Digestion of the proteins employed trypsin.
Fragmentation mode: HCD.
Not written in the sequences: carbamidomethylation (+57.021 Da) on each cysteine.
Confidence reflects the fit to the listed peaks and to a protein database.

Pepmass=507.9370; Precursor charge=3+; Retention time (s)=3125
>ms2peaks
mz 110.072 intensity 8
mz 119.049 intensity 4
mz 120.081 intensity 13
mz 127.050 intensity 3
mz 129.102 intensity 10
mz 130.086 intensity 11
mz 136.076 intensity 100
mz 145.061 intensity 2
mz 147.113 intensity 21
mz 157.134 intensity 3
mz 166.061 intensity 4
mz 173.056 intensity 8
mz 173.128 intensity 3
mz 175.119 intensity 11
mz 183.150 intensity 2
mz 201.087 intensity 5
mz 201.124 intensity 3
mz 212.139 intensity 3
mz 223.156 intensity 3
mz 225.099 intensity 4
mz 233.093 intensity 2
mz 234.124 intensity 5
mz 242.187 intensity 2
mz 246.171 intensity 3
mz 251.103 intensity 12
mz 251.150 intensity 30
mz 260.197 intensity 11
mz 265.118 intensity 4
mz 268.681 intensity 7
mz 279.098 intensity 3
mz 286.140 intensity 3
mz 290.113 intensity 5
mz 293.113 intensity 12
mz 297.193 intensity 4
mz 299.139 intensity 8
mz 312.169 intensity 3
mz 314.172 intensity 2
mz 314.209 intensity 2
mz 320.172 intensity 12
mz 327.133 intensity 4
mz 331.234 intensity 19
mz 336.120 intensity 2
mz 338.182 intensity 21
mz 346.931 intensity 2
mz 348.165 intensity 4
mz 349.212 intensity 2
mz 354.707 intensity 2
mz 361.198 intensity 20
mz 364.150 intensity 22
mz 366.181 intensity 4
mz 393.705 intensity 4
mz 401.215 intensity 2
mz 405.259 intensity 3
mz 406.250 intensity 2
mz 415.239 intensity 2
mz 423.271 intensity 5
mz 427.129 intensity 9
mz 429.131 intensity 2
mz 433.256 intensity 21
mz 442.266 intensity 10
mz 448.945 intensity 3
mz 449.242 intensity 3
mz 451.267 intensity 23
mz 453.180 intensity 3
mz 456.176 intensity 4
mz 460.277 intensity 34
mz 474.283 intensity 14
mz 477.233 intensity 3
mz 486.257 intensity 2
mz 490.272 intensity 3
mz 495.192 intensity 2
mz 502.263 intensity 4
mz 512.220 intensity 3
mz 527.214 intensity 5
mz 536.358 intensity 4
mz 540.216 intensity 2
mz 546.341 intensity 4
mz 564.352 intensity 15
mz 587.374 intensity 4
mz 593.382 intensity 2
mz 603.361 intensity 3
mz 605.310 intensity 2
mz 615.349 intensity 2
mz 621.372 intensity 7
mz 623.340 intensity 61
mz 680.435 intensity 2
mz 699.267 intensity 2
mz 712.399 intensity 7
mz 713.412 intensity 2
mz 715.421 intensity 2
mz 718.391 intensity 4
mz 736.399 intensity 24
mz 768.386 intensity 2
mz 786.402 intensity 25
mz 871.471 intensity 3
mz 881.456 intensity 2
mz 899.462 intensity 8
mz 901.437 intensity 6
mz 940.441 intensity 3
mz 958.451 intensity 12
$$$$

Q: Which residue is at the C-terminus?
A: It is lysine (K).

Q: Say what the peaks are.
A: 147.11 [y1 +K]; 260.20 [y2 +I]; 331.23 [y3 +A]; 460.28 [y4 +Q[Deamidated]]; 623.34 [y5 +Y]; 786.40 [y6 +Y]; 393.71 [y6^2]; 901.44 [y7 +D]; 958.45 [y8 +G]; 251.15 [b2 +LH]; 338.18 [b3 +S]; 451.27 [b4 +L]; 564.35 [b5 +L]; 621.37 [b6 +G]; 736.40 [b7 +D]; 899.46 [b8 +Y]; 129.10 [y1-H2O]; 130.09 [y1-NH3]; 242.19 [y2-H2O]; 314.21 [y3-NH3]; 442.27 [y4-H2O]; 940.44 [y8-H2O]; 320.17 [b3-H2O]; 433.26 [b4-H2O]; 546.34 [b5-H2O]; 603.36 [b6-H2O]; 718.39 [b7-H2O]; 881.46 [b8-H2O]; 223.16 [a2]; 423.27 [a4]; 536.36 [a5]; 593.38 [a6]; 871.47 [a8]; 502.26 [prec-NH3^3]; 145.06 [internal-GD-CO]; 173.06 [internal-GD]; 173.13 [internal-SL-CO]; 201.09 [internal-Q[Deamidated]A]; 201.12 [internal-SL]; 225.10 [internal-HS]; 251.10 [internal-DY-CO]; 265.12 [internal-YQ[Deamidated]-CO]; 279.10 [internal-DY]; 286.14 [internal-LGD]; 293.11 [internal-YQ[Deamidated]]; 299.14 [internal-YY-CO]; 314.17 [internal-Q[Deamidated]AI]; 327.13 [internal-YY]; 336.12 [internal-GDY]; 364.15 [internal-YQ[Deamidated]A]; 456.18 [internal-YYQ[Deamidated]]; 477.23 [internal-YQ[Deamidated]AI]; 527.21 [internal-YYQ[Deamidated]A]; 110.07 [imm(H)]; 136.08 [imm(Y)]

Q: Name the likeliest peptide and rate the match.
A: LHSLLGDYYQ[Deamidated]AIK, 99%

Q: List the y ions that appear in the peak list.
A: y1, y2, y3, y4, y5, y6, y7 and y8.

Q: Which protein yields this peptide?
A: Eukaryotic translation initiation factor 3 subunit L (EIF3L, Q9Y262), residues 280 to 292.

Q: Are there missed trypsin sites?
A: No missed cleavages.